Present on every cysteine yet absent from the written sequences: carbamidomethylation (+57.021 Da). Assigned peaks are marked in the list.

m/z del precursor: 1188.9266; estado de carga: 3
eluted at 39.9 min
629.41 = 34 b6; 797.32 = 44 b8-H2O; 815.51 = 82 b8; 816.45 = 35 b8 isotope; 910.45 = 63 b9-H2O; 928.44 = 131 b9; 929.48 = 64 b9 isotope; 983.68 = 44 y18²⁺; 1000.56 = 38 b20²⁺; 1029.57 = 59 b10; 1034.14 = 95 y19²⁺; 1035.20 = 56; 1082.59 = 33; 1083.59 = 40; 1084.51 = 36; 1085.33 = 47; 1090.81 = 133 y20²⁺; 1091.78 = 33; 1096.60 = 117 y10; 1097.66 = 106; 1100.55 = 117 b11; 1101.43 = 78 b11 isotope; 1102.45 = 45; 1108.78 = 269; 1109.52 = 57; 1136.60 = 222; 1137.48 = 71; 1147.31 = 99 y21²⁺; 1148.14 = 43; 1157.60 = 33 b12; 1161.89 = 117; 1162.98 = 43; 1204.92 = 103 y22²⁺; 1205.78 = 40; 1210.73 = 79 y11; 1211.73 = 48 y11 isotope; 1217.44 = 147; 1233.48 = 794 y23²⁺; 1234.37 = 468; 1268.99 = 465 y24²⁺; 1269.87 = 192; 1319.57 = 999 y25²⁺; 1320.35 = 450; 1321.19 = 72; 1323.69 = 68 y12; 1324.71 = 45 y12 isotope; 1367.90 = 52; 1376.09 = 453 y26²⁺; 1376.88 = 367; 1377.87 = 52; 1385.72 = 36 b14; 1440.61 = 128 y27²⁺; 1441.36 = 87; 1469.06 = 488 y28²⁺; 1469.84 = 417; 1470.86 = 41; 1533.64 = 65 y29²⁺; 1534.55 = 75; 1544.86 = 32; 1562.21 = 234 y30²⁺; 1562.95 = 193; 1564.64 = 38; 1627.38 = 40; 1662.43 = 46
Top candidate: IEAEGEGEITAGDIITDADVEILNPDMHIATLAK [90%]
Monoisotopic mass: 3563.7553 Da; Mass error: +0.8 ppm; Bonds covered: 17 of 33; Source protein: DNA-directed RNA polymerase subunit alpha (rpoA, A0A0U2WQZ9); Taxon: Eubacterium limosum; Observed mass: 3563.758 Da

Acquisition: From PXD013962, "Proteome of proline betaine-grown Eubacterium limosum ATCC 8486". Derived from Eubacterium limosum. Sample details: strain: ATCC 8486; material: cells; medium: defined medium with 50 mM proline betaine; treatment: growth substrate proline betaine. Peptides were produced with trypsin as the protease. Note that the instrument was Orbitrap Fusion. The fragment scans are low resolution (about ±0.5 m/z).